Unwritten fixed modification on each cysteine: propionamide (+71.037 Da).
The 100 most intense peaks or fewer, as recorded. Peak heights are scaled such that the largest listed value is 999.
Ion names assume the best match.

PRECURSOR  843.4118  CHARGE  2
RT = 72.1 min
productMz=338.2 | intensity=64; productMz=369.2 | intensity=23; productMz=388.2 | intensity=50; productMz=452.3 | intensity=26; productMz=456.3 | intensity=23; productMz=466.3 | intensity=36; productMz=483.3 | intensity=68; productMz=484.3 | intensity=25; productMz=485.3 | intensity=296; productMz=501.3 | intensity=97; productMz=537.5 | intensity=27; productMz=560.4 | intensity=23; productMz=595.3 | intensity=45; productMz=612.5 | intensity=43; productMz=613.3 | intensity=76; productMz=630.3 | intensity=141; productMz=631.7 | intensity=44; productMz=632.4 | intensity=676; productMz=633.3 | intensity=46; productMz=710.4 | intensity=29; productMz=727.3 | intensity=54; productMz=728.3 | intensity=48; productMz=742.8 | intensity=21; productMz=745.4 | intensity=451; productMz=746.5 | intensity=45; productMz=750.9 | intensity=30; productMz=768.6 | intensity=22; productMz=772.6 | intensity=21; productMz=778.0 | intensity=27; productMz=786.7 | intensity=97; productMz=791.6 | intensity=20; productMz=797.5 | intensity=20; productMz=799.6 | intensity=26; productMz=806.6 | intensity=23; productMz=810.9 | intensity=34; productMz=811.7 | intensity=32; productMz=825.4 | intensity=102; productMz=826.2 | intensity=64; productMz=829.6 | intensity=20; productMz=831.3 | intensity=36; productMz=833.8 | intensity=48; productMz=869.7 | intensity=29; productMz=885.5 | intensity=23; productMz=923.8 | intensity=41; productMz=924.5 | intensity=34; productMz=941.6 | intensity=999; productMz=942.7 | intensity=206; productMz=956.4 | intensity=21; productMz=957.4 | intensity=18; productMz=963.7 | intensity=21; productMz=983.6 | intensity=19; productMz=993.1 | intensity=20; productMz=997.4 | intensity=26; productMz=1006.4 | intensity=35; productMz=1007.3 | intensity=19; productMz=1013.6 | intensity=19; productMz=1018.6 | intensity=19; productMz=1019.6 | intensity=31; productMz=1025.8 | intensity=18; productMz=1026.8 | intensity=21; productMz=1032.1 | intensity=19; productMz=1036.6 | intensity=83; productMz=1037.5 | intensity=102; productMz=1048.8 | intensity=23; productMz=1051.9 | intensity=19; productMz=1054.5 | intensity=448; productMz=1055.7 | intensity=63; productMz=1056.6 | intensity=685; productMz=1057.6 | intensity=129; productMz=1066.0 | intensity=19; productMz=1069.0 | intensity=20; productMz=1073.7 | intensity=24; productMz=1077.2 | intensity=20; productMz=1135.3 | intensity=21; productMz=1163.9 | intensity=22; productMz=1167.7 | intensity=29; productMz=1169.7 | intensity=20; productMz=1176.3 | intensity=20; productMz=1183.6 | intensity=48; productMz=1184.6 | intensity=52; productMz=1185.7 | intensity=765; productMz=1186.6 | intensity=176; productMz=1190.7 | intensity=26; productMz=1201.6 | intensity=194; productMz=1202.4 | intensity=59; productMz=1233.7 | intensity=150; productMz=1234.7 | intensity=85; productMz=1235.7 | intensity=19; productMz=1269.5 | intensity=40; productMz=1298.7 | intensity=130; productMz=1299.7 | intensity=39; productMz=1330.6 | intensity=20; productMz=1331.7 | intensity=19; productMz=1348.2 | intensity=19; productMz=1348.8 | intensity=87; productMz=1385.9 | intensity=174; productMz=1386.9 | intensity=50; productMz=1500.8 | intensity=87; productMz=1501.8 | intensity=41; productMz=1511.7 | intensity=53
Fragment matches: 338.2 [y2], 485.3 [y3], 632.4 [y4], 745.4 [y5], 941.6 [y7], 1056.6 [y8], 1185.7 [y9], 1298.7 [y10], 1385.9 [y11], 1500.8 [y12], 786.7 [y13^2], 388.2 [b4], 501.3 [b5], 630.3 [b6], 1054.5 [b10], 1201.6 [b11], 1348.8 [b12], 1511.7 [b13], 1167.7 [y9-H2O], 483.3 [b5-H2O], 612.5 [b6-H2O], 613.3 [b6-NH3], 727.3 [b7-H2O], 825.4 [b8-NH3], 924.5 [b9-NH3], 1036.6 [b10-H2O], 1037.5 [b10-NH3], 1183.6 [b11-H2O], 1184.6 [b11-NH3], 1330.6 [b12-H2O], 633.3 [y4+i], 746.5 [y5+i], 826.2 [b8-NH3+i], 942.7 [y7+i], 1055.7 [b10+i], 1057.6 [y8+i], 1186.6 [y9+i], 1202.4 [b11+i], 1299.7 [y10+i], 1386.9 [y11+i], 1501.8 [y12+i]
Candidates:
* NADSLEDPVIFFYR (very strong, 99%)
Modified residues: none; Bonds covered: 12 of 13; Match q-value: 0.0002; Order taken from the database: P8-V9

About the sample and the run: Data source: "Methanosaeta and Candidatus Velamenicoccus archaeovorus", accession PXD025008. Differential ultracentrifugation (10 000 S and 100 S), protein extraction, SDS-PAGE with 10 slices per lane, in-gel trypsin digestion, C18 ZipTip cleanup, Easy-nLC II nano-HPLC with LTQ Orbitrap Velos MS/MS. Sample conditions: run type: fraction series; organism: Methanosaeta and Candidatus Velamenicoccus archaeovorus (enrichment culture); material: cells; medium: methanogenic medium with limonene as carbon source; extract: 10 000 S pellet (10kS cells); fraction: gel slice 04. Protease for the digest: trypsin. Note that the data were acquired on LTQ Orbitrap Velos with CID fragmentation. Fragments were measured at unit resolution, so match them within 0.5 m/z.